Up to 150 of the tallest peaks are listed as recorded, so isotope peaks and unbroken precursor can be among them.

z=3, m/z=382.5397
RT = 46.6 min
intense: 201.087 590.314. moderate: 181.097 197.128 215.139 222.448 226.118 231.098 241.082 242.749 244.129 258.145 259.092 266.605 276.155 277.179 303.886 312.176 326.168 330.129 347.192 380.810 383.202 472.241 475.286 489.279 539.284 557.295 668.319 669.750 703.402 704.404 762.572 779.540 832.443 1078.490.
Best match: LAEEIDKAEK (almost certain, 99%)
PTMs: none; Precursor mass error: -0.3 ppm; Intensity explained: 33%; Backbone bonds with an ion: 6 of 9; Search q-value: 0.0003; Protein: Cytochrome c-555, membrane-bound (CT0073, Q8KG95); Stretches of unproven order: L1-E3, E9-K10
Ions assigned:
  590.314 y(5)
  832.443 y(7)
  347.192 y(3)
  475.286 y(4)
  703.402 y(6)
  472.241 y(8)-H2O++
  258.145 y(2)-H2O
  330.129 AEE internal
  704.404 y(6) iso1
  276.155 y(2)

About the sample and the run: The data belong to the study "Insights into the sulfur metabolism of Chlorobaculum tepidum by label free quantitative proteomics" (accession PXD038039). The sample was obtained from Chlorobaculum tepidum TLS. Proteins were proteolysed with trypsin. Fragmentation was carried out by HCD.